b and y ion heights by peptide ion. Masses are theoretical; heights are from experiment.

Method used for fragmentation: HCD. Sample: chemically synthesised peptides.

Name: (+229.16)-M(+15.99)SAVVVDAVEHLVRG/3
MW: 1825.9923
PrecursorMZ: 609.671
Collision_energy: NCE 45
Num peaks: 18
232.140 140 y2+
291.180 170 y5++
331.209 220 y3+
355.701 30 y6++
377.206 90 b1+
444.293 390 y4+
464.238 320 b2+
535.275 749 b3+
581.352 549 y5+
634.343 999 b4+
710.394 380 y6+
733.412 350 b5+
809.463 160 y7+
880.500 280 y8+
947.507 60 b7+
995.527 260 y9+
1094.595 120 y10+
1193.664 40 y11+

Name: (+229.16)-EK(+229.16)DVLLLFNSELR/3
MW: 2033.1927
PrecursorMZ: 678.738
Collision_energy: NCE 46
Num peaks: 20
175.119 280 y1+
288.203 260 y2+
358.739 30 b2++
359.213 70 b1+
416.252 999 b3++
465.787 270 b4++
504.278 30 y4+
522.329 330 b5++
578.871 210 b6++
618.321 40 y5+
635.413 50 b7++
765.389 50 y6+
831.498 60 b3+
878.473 50 y7+
930.566 30 b4+
991.557 30 y8+
1043.650 20 b5+
1104.641 20 y9+
1156.734 10 b6+
1203.710 30 y10+

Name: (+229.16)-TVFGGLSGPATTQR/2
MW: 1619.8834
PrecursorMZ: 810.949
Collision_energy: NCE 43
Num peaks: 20
175.119 569 y1+
303.178 90 y2+
331.218 999 b1+
404.225 90 y3+
430.286 430 b2+
505.273 70 y4+
576.310 40 y5+
577.355 200 b3+
634.376 190 b4+
673.363 100 y6+
691.398 470 b5+
730.384 110 y7+
804.482 140 b6+
817.416 110 y8+
891.514 160 b7+
930.500 80 y9+
948.535 220 b8+
1044.543 90 y11+
1191.612 100 y12+
1290.680 50 y13+

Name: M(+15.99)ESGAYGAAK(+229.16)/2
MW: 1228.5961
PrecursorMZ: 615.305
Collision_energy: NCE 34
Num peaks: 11
277.085 290 b2+
364.117 90 b3+
376.276 270 y1+
447.313 360 y2+
492.176 80 b5+
518.350 300 y3+
575.371 999 y4+
738.435 719 y5+
809.472 90 y6+
866.493 330 y7+
953.525 340 y8+

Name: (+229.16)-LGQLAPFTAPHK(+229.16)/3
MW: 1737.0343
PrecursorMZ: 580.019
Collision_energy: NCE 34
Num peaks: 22
257.171 480 y2++
305.697 999 y3++
341.216 110 y4++
343.254 40 b1+
376.276 420 y1+
391.740 70 y5++
400.276 30 b2+
465.274 20 y6++
513.335 290 y2+
513.800 190 y7++
528.334 310 b3+
549.319 20 y8++
610.387 919 y3+
641.418 350 b4+
681.424 110 y4+
712.456 949 b5+
782.472 80 y5+
929.541 30 y6+
956.577 50 b7+
1026.593 70 y7+
1057.624 50 b8+
1128.661 60 b9+

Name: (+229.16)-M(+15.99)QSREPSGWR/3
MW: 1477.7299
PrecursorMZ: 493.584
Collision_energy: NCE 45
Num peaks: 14
175.119 809 y1+
301.656 110 y5++
361.198 50 y2+
374.702 10 b4++
377.206 70 b1+
418.220 190 y3+
444.228 330 y7++
487.744 110 y8++
505.252 380 y4+
551.773 130 y9++
592.296 30 b3+
602.305 999 y5+
731.347 210 y6+
1102.539 20 y9+

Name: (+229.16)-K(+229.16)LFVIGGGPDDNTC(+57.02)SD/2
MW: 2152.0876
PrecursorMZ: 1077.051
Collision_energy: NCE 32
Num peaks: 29
134.045 50 y1+
221.077 100 y2+
381.107 559 y3+
482.155 180 y4+
587.428 879 b1+
596.198 160 y5+
615.902 539 b8++
664.429 40 b9++
700.512 490 b2+
711.225 20 y6+
721.942 649 b10++
779.456 939 b11++
836.477 500 b12++
847.581 839 b3+
887.001 230 b13++
923.305 140 y8+
946.649 999 b4+
967.016 90 b14++
980.326 90 y9+
1010.532 50 b15++
1037.348 40 y10+
1059.733 769 b5+
1094.369 120 y11+
1116.755 250 b6+
1173.776 210 b7+
1207.453 30 y12+
1230.797 240 b8+
1442.877 40 b10+
1557.904 30 b11+

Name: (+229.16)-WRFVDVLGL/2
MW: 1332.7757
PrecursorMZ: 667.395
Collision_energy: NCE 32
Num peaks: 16
132.102 60 y1+
189.123 160 y2+
302.207 50 y3+
409.747 40 b4++
416.250 10 b1+
467.261 999 b5++
516.303 50 y5+
516.795 290 b6++
572.351 20 b2+
573.337 460 b7++
601.848 270 b8++
918.541 10 y8+
933.514 90 b5+
1032.583 80 b6+
1145.667 40 b7+
1202.688 20 b8+

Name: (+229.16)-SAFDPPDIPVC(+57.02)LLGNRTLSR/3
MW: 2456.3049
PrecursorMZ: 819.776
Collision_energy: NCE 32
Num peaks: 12
175.119 55 y1+
317.202 42 b1+
388.239 42 b2+
535.308 42 b3+
650.335 846 b4+
693.388 55 y12++
749.930 458 y13++
807.443 83 y14++
855.970 14 y15++
904.496 999 y16++
959.467 97 b7+
1072.551 28 b8+

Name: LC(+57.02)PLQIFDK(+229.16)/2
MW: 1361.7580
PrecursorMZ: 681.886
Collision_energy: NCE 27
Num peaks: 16
274.122 260 b2+
371.175 40 b3+
376.276 110 y1+
440.260 30 y5++
484.259 50 b4+
491.303 130 y2+
545.329 999 y7++
612.317 80 b5+
625.344 60 y8++
638.371 390 y3+
725.401 60 b6+
751.455 230 y4+
872.470 20 b7+
879.514 120 y5+
992.598 10 y6+
1089.651 270 y7+